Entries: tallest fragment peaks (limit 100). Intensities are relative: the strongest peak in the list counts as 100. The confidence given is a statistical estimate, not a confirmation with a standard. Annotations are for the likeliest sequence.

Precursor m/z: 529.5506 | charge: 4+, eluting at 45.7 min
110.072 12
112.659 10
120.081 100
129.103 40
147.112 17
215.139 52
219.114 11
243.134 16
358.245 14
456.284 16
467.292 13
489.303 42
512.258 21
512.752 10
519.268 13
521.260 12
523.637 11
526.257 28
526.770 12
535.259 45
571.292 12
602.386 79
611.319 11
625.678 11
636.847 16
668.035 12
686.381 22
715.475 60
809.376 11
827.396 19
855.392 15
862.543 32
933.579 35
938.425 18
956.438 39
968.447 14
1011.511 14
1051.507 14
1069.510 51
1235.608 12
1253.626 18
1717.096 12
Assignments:
| m/z | ion |
|---|---|
| 120.081 | imm(F) |
| 129.103 | y1-H2O |
| 147.112 | y1 |
| 215.139 | a2 |
| 219.114 | internal-AF |
| 243.134 | b2 |
| 358.245 | y6²⁺ |
| 456.284 | internal-IDKV |
| 467.292 | y8²⁺ |
| 489.303 | y4 |
| 526.257 | b9-H2O²⁺ |
| 535.259 | b9²⁺ |
| 602.386 | y5 |
| 668.035 | y17³⁺ |
| 715.475 | y6 |
| 862.543 | y7 |
| 933.579 | y8 |
| 1051.507 | b9-H2O |
| 1069.510 | b9 |
| 1235.608 | b11-H2O |
| 1253.626 | b11 |
ID: LEERPIDDTIAFLIDKVK
Est. probability: 0.99
Modified residues: none
Monoisotopic mass: 2114.1623 Da
Mass error: +5.2 ppm
Share of listed intensity explained: 69%
Cleavages seen: 9 of 17
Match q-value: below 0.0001
Protein's organism: Akkermansia muciniphila
Measured neutral mass: 2114.173 Da
Order not shown by the fragments: E3-T9, D15-V17

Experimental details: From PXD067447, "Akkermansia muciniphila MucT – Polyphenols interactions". The material is from Akkermansia muciniphila ATCC BAA-835. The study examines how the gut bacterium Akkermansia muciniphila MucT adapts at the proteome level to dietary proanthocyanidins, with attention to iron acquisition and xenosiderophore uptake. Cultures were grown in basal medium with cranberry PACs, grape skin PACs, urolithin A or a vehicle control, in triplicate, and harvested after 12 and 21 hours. The digestion used trypsin. Fragment spectra were generated by HCD and measured on Orbitrap Exploris 480.